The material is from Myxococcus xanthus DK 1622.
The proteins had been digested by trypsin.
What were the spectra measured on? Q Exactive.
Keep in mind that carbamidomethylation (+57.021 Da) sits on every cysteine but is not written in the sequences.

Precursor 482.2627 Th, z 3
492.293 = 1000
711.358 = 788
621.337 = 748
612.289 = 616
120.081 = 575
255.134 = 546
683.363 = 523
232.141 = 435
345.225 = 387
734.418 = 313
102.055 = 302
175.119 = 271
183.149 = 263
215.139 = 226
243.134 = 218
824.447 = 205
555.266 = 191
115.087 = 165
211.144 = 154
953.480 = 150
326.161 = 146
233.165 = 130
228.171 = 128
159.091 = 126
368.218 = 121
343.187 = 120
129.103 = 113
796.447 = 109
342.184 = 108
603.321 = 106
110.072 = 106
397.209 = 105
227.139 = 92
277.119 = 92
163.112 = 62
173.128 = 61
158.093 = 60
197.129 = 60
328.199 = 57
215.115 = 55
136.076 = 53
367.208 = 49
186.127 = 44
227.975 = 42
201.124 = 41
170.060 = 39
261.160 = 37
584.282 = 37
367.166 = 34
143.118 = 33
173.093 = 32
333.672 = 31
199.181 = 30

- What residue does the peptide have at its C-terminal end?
  R, that is, arginine.

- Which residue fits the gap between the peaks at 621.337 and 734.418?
  The gap comes to 113.081. The residue that fits is leucine or isoleucine (L/I), residue mass 113.084.

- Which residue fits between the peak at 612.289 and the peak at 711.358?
  The observed gap, 99.069, agrees with the residue mass of valine (V), 99.068.

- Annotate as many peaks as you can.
  immonium E 102.055 | immonium F 120.081 | y1-NH3 158.093 | immonium W 159.091 | y1 175.119 | y2-NH3 215.115 | internal LE-CO 215.139 | y2 232.141 | internal FL-CO 233.165 | internal LE 243.134 | internal FL 261.160 | internal EF 277.119 | b2-NH3 326.161 | y3-NH3 328.199 | b2 343.187 | y3 345.225 | y4 492.293 | b4 555.266 | y5-H2O 603.321 | b5 612.289 | y5 621.337 | a6 683.363 | b6 711.358 | y6 734.418 | a7 796.447 | b7 824.447 | b8 953.480

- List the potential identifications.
  WRPDGVLEFLGR
Certainty: almost certain

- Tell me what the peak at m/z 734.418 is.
  That's y6 at m/z 734.418, in other words the last 6 residues (LEFLGR), charge 1+.

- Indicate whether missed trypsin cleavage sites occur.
  There are none.

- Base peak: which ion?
  The signal at m/z 492.293 is annotated y4: the last 4 residues (FLGR), charge 1+.

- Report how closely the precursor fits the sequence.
  Error +2.8 ppm vs. calculated m/z 482.2614.